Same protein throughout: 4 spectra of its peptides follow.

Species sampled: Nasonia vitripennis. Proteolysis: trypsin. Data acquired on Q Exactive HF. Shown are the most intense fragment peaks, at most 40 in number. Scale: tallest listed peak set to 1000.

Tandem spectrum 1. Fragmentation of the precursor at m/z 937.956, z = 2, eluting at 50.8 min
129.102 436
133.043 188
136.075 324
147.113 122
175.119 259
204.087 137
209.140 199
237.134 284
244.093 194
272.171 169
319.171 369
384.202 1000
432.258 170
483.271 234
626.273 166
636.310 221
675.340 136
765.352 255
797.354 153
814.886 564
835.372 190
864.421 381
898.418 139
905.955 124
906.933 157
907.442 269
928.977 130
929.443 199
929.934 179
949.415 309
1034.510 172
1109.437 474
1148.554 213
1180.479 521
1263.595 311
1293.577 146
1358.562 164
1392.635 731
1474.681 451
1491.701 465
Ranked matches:
* FVHVEDNGIVESYNPR	high, 99%
Annotation:
384.202  b3
1392.635  y12
814.886  y14^2
1491.701  y13
1474.681  y13-17
864.421  y7
136.075  immonium Y
1263.595  y11
237.134  internal VH
175.119  y1
765.352  y6
483.271  b4
636.310  y5
929.443  precursor-17^2
209.140  internal VH-28
272.171  y2
Looks chimeric with: ENYYARPEDGYC[Carbamidomethyl]IAC[Carbamidomethyl]NC[Carbamidomethyl]NEIGSR [z=3] - b2 244.093, y3 319.171, y4 432.258, y6 675.340, b6 797.354, y7 835.372, y8 949.415, y9 1109.437, y10 1180.479, b11 1358.562

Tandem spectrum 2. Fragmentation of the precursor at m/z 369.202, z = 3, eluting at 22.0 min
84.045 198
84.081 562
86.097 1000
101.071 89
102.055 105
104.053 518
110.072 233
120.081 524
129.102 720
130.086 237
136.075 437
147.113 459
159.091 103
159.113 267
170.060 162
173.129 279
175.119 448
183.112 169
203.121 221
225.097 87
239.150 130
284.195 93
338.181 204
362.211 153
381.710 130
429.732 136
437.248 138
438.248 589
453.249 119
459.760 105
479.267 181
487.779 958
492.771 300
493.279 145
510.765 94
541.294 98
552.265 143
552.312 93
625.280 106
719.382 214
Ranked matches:
* MVRPGQVYR	high, 99%
Annotation:
487.779  y8^2
438.248  y7^2
104.053  immonium M
175.119  y1
136.075  immonium Y
203.121  a2
719.382  y6
338.181  y2
84.045  immonium Q-17
479.267  y8-17^2
437.248  y3
429.732  y7-17^2
541.294  b5
101.071  immonium Q

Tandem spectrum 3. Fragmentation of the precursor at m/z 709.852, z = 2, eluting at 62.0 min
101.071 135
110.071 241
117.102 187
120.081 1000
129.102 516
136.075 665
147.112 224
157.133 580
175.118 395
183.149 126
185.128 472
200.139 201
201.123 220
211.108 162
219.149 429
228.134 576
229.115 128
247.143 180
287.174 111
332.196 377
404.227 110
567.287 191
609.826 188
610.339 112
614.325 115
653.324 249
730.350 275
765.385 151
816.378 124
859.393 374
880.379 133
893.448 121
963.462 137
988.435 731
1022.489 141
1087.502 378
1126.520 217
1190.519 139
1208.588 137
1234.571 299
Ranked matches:
* AIFVEEYYQTR	high, 99%
Annotation:
120.081  immonium F
988.435  y7
136.075  immonium Y
157.133  a2
185.128  b2
219.149  internal FV-28
175.118  y1
1087.502  y8
332.196  b3
859.393  y6
1234.571  y9
730.350  y5
567.287  y4
247.143  internal FV
101.071  immonium Q
404.227  y3

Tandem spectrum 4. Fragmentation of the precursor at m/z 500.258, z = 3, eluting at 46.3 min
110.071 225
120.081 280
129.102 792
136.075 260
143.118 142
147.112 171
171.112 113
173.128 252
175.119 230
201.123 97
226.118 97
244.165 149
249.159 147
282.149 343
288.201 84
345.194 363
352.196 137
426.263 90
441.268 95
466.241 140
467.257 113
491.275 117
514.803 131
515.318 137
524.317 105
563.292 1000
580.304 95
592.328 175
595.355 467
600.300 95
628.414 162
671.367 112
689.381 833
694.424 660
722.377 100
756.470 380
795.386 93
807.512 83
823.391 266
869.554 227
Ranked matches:
* TLHVEADGLPQYR	high, 99%
Annotation:
563.292  y4
282.149  y4^2
823.391  b8
136.075  immonium Y
175.119  y1
110.071  immonium H
466.241  y3
352.196  b3
580.304  b5
Looks chimeric with: KPAGGIAVLPTGSLSK [z=3] - y1 147.112, b6 524.317, y6 592.328, b7 595.355, y7 689.381, b8 694.424

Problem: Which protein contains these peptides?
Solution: CD109 antigen (A0A7M7QNJ2).